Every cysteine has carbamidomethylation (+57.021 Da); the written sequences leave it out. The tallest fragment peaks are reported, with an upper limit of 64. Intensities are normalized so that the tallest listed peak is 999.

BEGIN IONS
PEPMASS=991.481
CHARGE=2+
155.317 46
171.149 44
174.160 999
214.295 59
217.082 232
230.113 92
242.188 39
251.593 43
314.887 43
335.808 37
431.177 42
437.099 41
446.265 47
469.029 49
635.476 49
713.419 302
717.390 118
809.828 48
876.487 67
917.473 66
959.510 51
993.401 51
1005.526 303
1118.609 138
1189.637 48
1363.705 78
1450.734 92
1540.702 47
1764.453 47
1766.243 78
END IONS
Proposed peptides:
#1 SEVDTSSSAIEYPAVDAIK (prob. 99%)
Intensity explained: 41%; Backbone bonds with an ion: 10 of 18; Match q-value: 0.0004; Observed mass: 1980.947 Da; Order not fixed by the main ion series: S1-E2, V3-D4, P13-V15, D16-K19
Matched peaks: b2 at 217.082, y2-H2O at 242.188, b4 at 431.177, y4 at 446.265, y7 at 713.419, y8 at 876.487, y9 at 1005.526, y10 at 1118.609, y11 at 1189.637, y13 at 1363.705, y14 at 1450.734

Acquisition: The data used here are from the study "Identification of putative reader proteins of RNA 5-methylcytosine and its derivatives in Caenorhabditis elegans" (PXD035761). The biological source of the sample is Caenorhabditis elegans. Digestion protease: trypsin. Spectra from Q Exactive. The peak lists were processed by MaxQuant, which moves fragments of known charge to their 1+ m/z.